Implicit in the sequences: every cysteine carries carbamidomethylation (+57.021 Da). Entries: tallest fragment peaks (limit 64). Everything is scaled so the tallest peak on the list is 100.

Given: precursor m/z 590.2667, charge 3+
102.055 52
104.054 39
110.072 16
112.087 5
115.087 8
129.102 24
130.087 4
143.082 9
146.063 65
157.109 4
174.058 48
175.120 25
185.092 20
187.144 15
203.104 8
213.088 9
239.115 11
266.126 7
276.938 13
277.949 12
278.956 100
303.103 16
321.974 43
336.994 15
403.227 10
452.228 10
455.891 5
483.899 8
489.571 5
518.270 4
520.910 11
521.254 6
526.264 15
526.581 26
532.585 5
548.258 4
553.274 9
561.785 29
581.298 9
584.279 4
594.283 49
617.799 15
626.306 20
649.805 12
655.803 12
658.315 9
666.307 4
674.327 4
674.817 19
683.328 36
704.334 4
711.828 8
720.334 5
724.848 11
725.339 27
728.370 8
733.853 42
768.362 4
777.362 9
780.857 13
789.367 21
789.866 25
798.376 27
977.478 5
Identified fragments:
102.055	imm E
104.054	imm M
112.087	imm R-NH3
146.063	a1
157.109	y1-H2O
174.058	b1
175.120	y1
303.103	b2
403.227	y7²⁺
455.891	y12³⁺
489.571	y13³⁺
518.270	y9²⁺
532.585	y14³⁺
553.274	y10-NH3²⁺
561.785	y10²⁺
617.799	y11-NH3²⁺
626.306	y11²⁺
674.327	y12-H2O²⁺
674.817	y12-NH3²⁺
683.328	y12²⁺
724.848	y13-H2O²⁺
725.339	y13-NH3²⁺
733.853	y13²⁺
789.367	y14-H2O²⁺
789.866	y14-NH3²⁺
798.376	y14²⁺
Possible sequences:
1. (ac)-METNESTEGSRSRSR, probability 0.99
Modified residues: acetylation on the N-terminus | Elemental formula: C66H113N25O30S | Error: -1.3 ppm | Protein match: Sperm-associated antigen 8 (SPAG8, Q99932) | Species: Homo sapiens | Residues the ladder does not order: T7-E8, G9-S14

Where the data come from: Sample source (organism): Homo sapiens. The sample: material: ejaculated spermatozoa. The peptides result from digestion with trypsin. Fragmentation method: HCD.